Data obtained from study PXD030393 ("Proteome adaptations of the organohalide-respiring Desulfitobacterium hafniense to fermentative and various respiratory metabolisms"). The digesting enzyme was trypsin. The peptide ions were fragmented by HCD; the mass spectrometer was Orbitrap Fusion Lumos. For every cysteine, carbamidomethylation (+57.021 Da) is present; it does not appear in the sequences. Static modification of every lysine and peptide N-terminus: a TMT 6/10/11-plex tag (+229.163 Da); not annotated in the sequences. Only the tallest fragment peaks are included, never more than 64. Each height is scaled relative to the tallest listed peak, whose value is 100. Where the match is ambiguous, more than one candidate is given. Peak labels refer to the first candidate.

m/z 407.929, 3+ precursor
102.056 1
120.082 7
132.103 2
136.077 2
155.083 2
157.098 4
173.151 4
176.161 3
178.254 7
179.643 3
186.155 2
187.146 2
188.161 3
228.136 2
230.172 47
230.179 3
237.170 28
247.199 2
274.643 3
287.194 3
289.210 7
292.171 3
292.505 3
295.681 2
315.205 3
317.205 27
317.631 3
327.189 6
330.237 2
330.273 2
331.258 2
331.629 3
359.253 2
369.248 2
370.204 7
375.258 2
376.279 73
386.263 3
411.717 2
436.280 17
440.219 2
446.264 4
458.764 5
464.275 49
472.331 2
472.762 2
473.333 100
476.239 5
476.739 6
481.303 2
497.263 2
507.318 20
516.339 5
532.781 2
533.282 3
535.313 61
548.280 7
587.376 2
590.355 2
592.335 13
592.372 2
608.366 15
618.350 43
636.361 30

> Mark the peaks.
y1 (376.279), y2 (473.333), y2^2 (237.170), b1 (317.205), b2 (464.275), b3 (535.313), b4 (636.361), y1-NH3 (359.253), b2-H2O (446.264), b4-H2O (618.350), a1 (289.210), a2 (436.280), a3 (507.318), a4 (608.366), immonium F (120.082), whole tag (230.172)

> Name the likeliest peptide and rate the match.
SFATLPK - 98%